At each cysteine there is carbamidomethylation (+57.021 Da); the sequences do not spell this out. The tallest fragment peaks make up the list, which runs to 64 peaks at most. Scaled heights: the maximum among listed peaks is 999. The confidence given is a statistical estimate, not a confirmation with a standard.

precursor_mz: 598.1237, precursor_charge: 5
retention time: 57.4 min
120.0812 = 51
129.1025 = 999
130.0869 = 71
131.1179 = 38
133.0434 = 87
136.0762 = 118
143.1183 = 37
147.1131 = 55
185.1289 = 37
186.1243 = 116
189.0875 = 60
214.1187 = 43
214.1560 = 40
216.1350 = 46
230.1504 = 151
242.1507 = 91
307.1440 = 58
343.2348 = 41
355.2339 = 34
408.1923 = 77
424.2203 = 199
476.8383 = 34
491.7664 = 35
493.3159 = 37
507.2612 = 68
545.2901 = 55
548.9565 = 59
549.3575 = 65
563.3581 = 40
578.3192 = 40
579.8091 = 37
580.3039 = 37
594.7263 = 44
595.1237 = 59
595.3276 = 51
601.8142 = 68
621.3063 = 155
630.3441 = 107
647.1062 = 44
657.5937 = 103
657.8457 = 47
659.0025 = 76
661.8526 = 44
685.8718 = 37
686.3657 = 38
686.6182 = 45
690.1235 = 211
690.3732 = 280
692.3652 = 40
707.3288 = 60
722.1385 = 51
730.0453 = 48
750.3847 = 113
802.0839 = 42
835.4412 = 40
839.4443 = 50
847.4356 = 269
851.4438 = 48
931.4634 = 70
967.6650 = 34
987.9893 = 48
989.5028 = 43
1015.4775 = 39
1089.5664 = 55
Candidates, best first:
#1 TKLQLSKNVICGPCKGIGGKPGSVVTCK [0.99]
Mods: only the fixed ones; Molecular formula: C127H224N38O38S3; Intensity explained: 57%; Bonds covered: 16 of 27; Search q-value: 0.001; Protein match: DnaJ homolog subfamily A member 2-like (LOC113501015, A0A7E5WAV9); Precursor neutral mass: 2985.582 Da; Order not shown by the fragments: T1-K2, L5-K7, N8-V9, P13-K15, G16-I17, G18-K20, G22-V24
Peak annotations:
  129.1025 y1-H2O
  130.0869 y1-NH3
  133.0434 immonium C(cam)
  147.1131 y1
  230.1504 b2
  307.1440 y2
  343.2348 b3
  355.2339 internal-LQL
  408.1923 y3
  424.2203 y8²⁺
  507.2612 y4
  545.2901 y11²⁺
  548.9565 y16³⁺
  563.3581 b10²⁺
  594.7263 precursor-NH3⁵⁺
  621.3063 y18³⁺
  630.3441 y13²⁺
  659.0025 y19³⁺
  685.8718 y14-NH3²⁺
  730.0453 y21³⁺
  750.3847 y7
  839.4443 y24³⁺
  847.4356 y8
  851.4438 y17²⁺
  931.4634 y18²⁺
  1089.5664 y11

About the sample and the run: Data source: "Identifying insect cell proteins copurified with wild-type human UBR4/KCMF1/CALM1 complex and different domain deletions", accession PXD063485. The sample was sourced from Trichoplusia ni. Human UBR4/KCMF1/CALM1 E4 ubiquitin ligase complexes (wild type and deletions of the KCMF1 ZZ-DZB domain, the UBR4 BS2 domain or the UBR4 UBL domain) were purified from insect cells. LC-MS identified insect proteins that copurify with the complexes, looking for proteins lost on domain deletion. Digests with three proteases were used to map the native N-termini of the copurified proteins. Each run is a combined search result covering several complex variants. Sample details: strain: High Five cells; material: purified recombinant human UBR4/KCMF1/CALM1 complex with copurified insect proteins; extract: HisTrap affinity and size-exclusion purification. Protease: Asp-N. Run on Orbitrap Exploris 480, fragmented with HCD.